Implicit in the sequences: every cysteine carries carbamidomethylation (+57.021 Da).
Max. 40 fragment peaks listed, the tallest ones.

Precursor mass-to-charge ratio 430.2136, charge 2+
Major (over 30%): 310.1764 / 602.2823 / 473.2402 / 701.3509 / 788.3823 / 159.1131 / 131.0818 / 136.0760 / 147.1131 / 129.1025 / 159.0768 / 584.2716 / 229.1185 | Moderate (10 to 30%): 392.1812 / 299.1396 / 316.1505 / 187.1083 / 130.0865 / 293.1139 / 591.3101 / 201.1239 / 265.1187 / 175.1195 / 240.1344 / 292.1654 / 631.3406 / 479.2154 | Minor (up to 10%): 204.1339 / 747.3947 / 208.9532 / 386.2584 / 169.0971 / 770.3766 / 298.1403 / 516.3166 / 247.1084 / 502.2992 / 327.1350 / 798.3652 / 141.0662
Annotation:
- y2, 310.1764
- y4, 602.2823
- y3, 473.2402
- y5, 701.3509
- y6, 788.3823
- int SV-CO, 159.1131
- a2, 131.0818
- immonium Y, 136.0760
- y1, 147.1131
- y1-H2O, 129.1025
- b2, 159.0768
- y4-H2O, 584.2716
- int VQ[+0.9840], 229.1185
- int VQ[+0.9840]Y, 392.1812
- int YY-CO, 299.1396
- int SVQ[+0.9840], 316.1505
- int SV, 187.1083
- y1-NH3, 130.0865
- int Q[+0.9840]Y, 293.1139
- int VQ[+0.9840]-CO, 201.1239
- int Q[+0.9840]Y-CO, 265.1187
- b3-H2O, 240.1344
- y2-H2O, 292.1654
- int SVQ[+0.9840]Y, 479.2154
- int SV-H2O, 169.0971
- y6-H2O, 770.3766
- int SVQ[+0.9840]-H2O, 298.1403
- int YY, 327.1350
- b2-H2O, 141.0662
What it could be:
1. ASVQ[+0.9840]YYK [0.99]
Precursor error: +0.4 ppm; Matched intensity: 90%; Bonds covered: 6 of 6; Source protein: Lactase-like protein (LCTL, Q6UWM7); Location: 489-495; Observed mass: 858.413 Da; Order not fixed by the main ion series: none

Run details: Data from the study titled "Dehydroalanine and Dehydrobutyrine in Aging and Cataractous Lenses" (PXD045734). Sample: Homo sapiens. Experimental condition: material: lens fiber cells; extract: urea-insoluble fraction. The digestion used trypsin. Instrument used: Q Exactive. Fragmentation used: HCD.